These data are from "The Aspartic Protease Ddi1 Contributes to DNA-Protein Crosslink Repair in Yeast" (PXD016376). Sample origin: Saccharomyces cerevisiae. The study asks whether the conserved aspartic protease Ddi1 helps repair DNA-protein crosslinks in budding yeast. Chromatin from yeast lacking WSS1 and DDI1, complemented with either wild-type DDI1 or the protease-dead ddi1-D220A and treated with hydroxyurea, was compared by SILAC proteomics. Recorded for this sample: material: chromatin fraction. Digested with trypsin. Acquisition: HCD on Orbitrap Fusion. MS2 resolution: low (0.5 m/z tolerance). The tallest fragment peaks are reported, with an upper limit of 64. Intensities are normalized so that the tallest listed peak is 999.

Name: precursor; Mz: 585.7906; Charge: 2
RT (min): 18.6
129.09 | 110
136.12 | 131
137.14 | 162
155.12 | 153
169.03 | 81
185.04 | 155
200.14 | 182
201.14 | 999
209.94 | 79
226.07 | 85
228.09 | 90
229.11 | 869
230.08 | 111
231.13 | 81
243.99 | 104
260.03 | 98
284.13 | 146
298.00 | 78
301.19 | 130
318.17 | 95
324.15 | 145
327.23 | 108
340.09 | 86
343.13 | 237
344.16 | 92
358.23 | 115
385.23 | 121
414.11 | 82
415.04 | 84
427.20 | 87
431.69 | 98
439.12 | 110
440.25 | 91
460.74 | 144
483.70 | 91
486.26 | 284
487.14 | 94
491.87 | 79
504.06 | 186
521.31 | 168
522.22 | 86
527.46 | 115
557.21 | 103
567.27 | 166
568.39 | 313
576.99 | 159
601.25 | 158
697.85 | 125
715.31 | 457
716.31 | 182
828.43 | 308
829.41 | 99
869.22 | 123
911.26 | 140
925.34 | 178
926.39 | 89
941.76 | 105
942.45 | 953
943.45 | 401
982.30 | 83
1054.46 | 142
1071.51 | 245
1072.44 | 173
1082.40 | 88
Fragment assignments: a2+ at 201.14, y8+ at 942.45, b2+ at 229.11, y6+ at 715.31, y8+ isotope at 943.45, y7+ at 828.43, y4+ at 486.26, y9+ at 1071.51, b3+ at 343.13, y6+ isotope at 716.31, y9+ isotope at 1072.44, y1-H2O+ at 137.14, p-H2O++ at 576.99, y5+ at 601.25, y1+ at 155.12, y2+ at 284.13, y9-NH3+ at 1054.46, y5++ at 301.19, y3+ at 385.23, y6++ at 358.23, b4-NH3+ at 439.12, y7+ isotope at 829.41, y4+ isotope at 487.14
Leading candidate: VENLNDTTEK[Label:13C(6)15N(2)] (very high)
Modified residues: a heavy SILAC label on K10 | Calculated mass: 1169.5655 Da | Matched intensity: 59% | Bond coverage: 9 of 9 | Source protein: Structural maintenance of chromosomes protein 2 (SMC2, P38989) | Protein's organism: Saccharomyces cerevisiae | Neutral mass: 1169.567 Da